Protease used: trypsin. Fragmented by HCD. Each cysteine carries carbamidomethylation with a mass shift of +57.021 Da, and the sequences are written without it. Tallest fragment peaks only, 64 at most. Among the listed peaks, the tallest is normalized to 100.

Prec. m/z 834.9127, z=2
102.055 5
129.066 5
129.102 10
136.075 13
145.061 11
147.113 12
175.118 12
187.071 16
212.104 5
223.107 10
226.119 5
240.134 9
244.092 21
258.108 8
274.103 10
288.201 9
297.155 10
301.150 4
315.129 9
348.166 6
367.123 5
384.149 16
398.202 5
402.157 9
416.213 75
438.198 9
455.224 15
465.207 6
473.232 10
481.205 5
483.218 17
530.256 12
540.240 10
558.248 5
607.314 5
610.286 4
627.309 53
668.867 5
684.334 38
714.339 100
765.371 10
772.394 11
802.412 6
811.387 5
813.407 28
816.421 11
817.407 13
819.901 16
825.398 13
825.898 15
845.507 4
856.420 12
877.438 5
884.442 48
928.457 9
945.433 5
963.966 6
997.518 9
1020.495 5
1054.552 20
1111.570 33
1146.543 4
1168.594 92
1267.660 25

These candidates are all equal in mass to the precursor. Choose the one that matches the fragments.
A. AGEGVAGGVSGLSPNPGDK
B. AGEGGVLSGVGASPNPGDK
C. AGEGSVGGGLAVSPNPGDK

It is C, AGEGSVGGGLAVSPNPGDK.

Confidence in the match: 99%
Peaks accounted for: Imm-E = 102.055 | b(2) = 129.066 | y(1)-H2O = 129.102 | GS internal = 145.061 | y(1) = 147.113 | GE internal = 187.071 | PN internal = 212.104 | GEG internal = 244.092 | b(3) = 258.108 | EGS internal = 274.103 | y(3)-H2O = 301.150 | b(4) = 315.129 | b(5)-H2O = 384.149 | y(4)-H2O = 398.202 | b(5) = 402.157 | y(4) = 416.213 | PNPGD internal = 481.205 | b(6)-H2O = 483.218 | y(5) = 530.256 | b(7)-H2O = 540.240 | b(7) = 558.248 | y(6)-NH3 = 610.286 | y(6) = 627.309 | y(7) = 714.339 | y(8) = 813.407 | precursor-H2O(2+) = 825.898 | b(11) = 856.420 | y(9) = 884.442 | y(10) = 997.518 | y(11) = 1054.552 | y(12) = 1111.570 | y(13) = 1168.594 | y(14) = 1267.660